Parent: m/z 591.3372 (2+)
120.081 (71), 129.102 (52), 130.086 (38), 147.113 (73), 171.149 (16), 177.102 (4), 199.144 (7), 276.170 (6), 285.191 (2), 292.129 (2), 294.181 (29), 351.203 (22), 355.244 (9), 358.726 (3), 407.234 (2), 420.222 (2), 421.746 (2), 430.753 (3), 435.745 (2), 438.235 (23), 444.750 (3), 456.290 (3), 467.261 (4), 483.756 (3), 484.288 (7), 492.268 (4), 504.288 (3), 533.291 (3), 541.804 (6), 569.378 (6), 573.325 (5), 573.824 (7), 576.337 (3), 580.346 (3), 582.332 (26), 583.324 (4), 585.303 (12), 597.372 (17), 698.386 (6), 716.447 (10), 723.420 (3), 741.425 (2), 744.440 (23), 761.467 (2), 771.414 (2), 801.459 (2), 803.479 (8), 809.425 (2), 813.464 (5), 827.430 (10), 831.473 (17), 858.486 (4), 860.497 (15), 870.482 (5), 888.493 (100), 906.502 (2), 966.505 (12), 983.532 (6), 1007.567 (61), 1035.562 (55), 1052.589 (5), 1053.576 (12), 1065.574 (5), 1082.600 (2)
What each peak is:
| m/z | ion |
|---|---|
| 888.493 | b8 |
| 147.113 | y1 |
| 120.081 | immonium F |
| 1007.567 | a9 |
| 1035.562 | b9 |
| 129.102 | y1-H2O |
| 130.086 | y1-NH3 |
| 294.181 | y2 |
| 582.332 | p-H2O++ |
| 744.440 | b6 |
| 438.235 | y4 |
| 351.203 | y3 |
| 597.372 | b5 |
| 831.473 | b7 |
| 171.149 | a2 |
| 860.497 | a8 |
| 966.505 | y8-NH3 |
| 585.303 | y5 |
| 716.447 | a6 |
| 827.430 | y7 |
| 355.244 | b3 |
| 803.479 | a7 |
| 484.288 | b4 |
| 199.144 | b2 |
| 276.170 | y2-H2O |
| 569.378 | a5 |
| 698.386 | y6 |
| 541.804 | y9++ |
| 983.532 | y8 |
| 870.482 | b8-H2O |
| 813.464 | b7-H2O |
| 1065.574 | y9-NH3 |
| 492.268 | y8++ |
| 467.261 | b4-NH3 |
| 483.756 | y8-NH3++ |
| 580.346 | b5-NH3 |
| 533.291 | y9-NH3++ |
| 456.290 | a4 |
| 444.750 | b8++ |
| 809.425 | y7-H2O |
| 420.222 | y4-H2O |
| 435.745 | b8-H2O++ |
| 407.234 | b7-H2O++ |
| 1082.600 | y9 |
| 292.129 | internal FSG |
Best candidate: VVRELFSGFK
Confidence: 0.99
Other possibilities: none found
Mods: none | Calculated mass: 1180.6604 Da | Mass error: -0.5 ppm | Explained intensity: 92% | Bonds covered: 9 of 9

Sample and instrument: Sample conditions: run type: standard. Fragmented using HCD. The peptides are synthetic standards.